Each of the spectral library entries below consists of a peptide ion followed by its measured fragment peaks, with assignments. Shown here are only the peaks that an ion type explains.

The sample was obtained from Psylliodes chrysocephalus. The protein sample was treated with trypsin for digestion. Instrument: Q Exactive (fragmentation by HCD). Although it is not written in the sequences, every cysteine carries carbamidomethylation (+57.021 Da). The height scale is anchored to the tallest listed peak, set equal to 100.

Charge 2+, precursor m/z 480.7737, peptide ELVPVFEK
70.066 17% [imm(P)]
72.081 100% [imm(V)]
84.045 6% [imm(E-H2O)]
84.081 7% [imm(K-NH3)]
86.097 84% [imm(L/I)]
102.056 6% [a1]
120.081 46% [imm(F)]
129.102 17% [y1-H2O]
130.087 8% [y1-NH3]
147.113 22% [y1]
169.134 13% [internal-VP-CO]
185.165 7% [internal-LV-CO]
197.129 29% [internal-VP]
213.160 2% [internal-LV]
215.139 51% [a2]
225.123 10% [b2-H2O]
243.134 47% [b2]
258.146 8% [y2-H2O]
276.156 8% [y2]
277.118 4% [internal-FE]
296.196 9% [internal-VPV]
310.176 57% [y5²⁺]
324.191 4% [b3-H2O]
342.202 2% [b3]
344.196 10% [internal-PVF]
359.710 3% [y6²⁺]
423.224 33% [y3]
473.240 9% [internal-PVFE]
522.295 7% [y4]
601.331 2% [y5-H2O]
619.345 86% [y5]
718.412 13% [y6]
Match confidence: 99%

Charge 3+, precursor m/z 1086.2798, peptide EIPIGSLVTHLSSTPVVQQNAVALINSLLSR
243.134 11% [b2]
262.151 11% [y2]
296.196 7% [internal-PVV]
375.235 10% [y3]
424.253 6% [internal-PVVQ]
552.313 8% [internal-PVVQQ]
575.347 10% [y5]
689.397 36% [y6]
802.480 39% [y7]
911.535 20% [y17²⁺]
915.566 39% [y8]
986.601 100% [y9]
1156.708 34% [y11]
1270.752 47% [y12]
1398.818 25% [y13]
1417.774 20% [b14-H2O]
1435.787 16% [b14]
1526.869 17% [y14]
1631.893 17% [b16]
1730.974 14% [b17]
Match confidence: 99%

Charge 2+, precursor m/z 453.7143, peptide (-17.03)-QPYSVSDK
70.066 15% [imm(P)]
72.081 12% [imm(V)]
84.045 2% [a1]
84.081 8% [imm(K-NH3)]
88.040 2% [imm(D)]
101.072 4% [imm(Q)]
129.102 17% [y1-H2O]
130.086 9% [y1-NH3]
136.076 100% [imm(Y)]
147.113 26% [y1]
159.113 2% [internal-SV-CO]
181.097 28% [a2]
187.108 2% [internal-SV]
209.092 46% [b2]
223.108 16% [internal-YS-CO]
233.092 11% [internal-YS-H2O]
251.104 9% [internal-YS]
262.139 14% [y2]
331.162 2% [y3-H2O]
340.662 1% [y6-H2O²⁺]
344.162 6% [a3]
349.171 58% [y3]
372.153 2% [b3]
431.189 1% [a4]
441.176 13% [b4-H2O]
448.239 21% [y4]
459.186 4% [b4]
517.258 2% [y5-H2O]
535.273 33% [y5]
680.325 11% [y6-H2O]
698.334 12% [y6]
Match confidence: 99%

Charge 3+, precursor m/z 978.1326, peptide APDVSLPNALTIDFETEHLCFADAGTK
212.103 8% [internal-PN]
213.087 24% [internal-PD]
215.138 4% [internal-LT]
283.140 18% [internal-PNA]
284.123 54% [b3]
305.180 7% [y3]
312.155 27% [internal-PDV]
355.198 27% [a4]
376.219 28% [y4]
383.192 21% [b4]
396.226 10% [internal-LPNA]
399.186 6% [internal-PDVS]
452.210 11% [b5-H2O]
470.224 14% [b5]
491.244 7% [y5]
497.272 6% [internal-PNALT]
512.270 6% [internal-PDVSL]
555.315 19% [a6]
562.287 6% [y6]
565.298 16% [b6-H2O]
583.306 16% [b6]
675.322 5% [y12²⁺]
709.346 8% [y7]
813.371 7% [y14²⁺]
869.383 15% [y8]
982.473 11% [y9]
1025.470 17% [y18-H2O²⁺]
1034.487 9% [y18²⁺]
1070.019 5% [y19²⁺]
1119.520 14% [y10]
1127.030 6% [y20²⁺]
1166.564 14% [y21-H2O²⁺]
1175.562 100% [y21²⁺]
1212.563 19% [b22-H2O²⁺]
1232.105 14% [y22²⁺]
1248.555 5% [y11]
1275.613 15% [y23²⁺]
1349.615 11% [y12]
1478.659 8% [y13]
1625.734 10% [y14]
1740.753 17% [y15]
1853.840 8% [y16]
1954.902 10% [y17]
Match confidence: 90%

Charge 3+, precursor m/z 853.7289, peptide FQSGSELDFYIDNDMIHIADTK
201.123 7% [internal-LD-CO]
229.118 6% [internal-LD]
230.148 8% [y2-H2O]
248.161 79% [y2]
251.150 8% [internal-IH]
259.108 42% [b2-NH3]
276.134 100% [b2]
361.136 12% [internal-SGSE]
426.165 6% [internal-DFY]
434.224 47% [y4]
437.215 9% [internal-HIAD]
539.251 7% [internal-LDFY]
547.311 24% [y5]
579.284 7% [y10²⁺]
636.797 7% [y11²⁺]
684.369 53% [y6]
693.341 8% [y12²⁺]
774.874 12% [y13²⁺]
797.454 16% [y7]
848.403 13% [y14²⁺]
864.365 11% [b8]
905.922 13% [y15²⁺]
928.494 14% [y8]
962.459 11% [y16²⁺]
1043.518 13% [y9]
1099.001 6% [b19²⁺]
1142.530 27% [y20²⁺]
1157.559 23% [y10]
1254.581 6% [y11-H2O]
1255.571 9% [y11-NH3]
1272.590 61% [y11]
1385.671 41% [y12]
1548.742 33% [y13]
1695.801 12% [y14]
1810.839 13% [y15]
Match confidence: 99%

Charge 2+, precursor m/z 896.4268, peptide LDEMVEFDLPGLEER
175.119 16% [y1]
183.149 10% [internal-LP-CO]
201.123 12% [a2]
203.121 7% [internal-MV-CO]
211.144 7% [internal-LP]
229.118 47% [b2]
231.116 6% [internal-MV]
233.095 5% [internal-EM-CO]
245.077 17% [internal-DE]
261.090 14% [internal-EM]
304.161 16% [y2]
330.165 5% [a3]
342.148 6% [internal-EMV-H2O]
358.160 78% [b3]
360.159 12% [internal-EMV]
376.117 30% [internal-DEM]
433.203 10% [y3]
461.207 6% [a4]
475.184 16% [internal-DEMV]
489.201 32% [b4]
546.291 4% [y4]
560.278 7% [a5]
588.270 10% [b5]
603.312 10% [y5]
683.338 6% [y6-NH3]
700.363 100% [y6]
813.447 56% [y7]
928.473 41% [y8]
1075.541 52% [y9]
1186.576 9% [y10-H2O]
1204.584 82% [y10]
1303.654 33% [y11]
1434.693 8% [y12]
Match confidence: 99%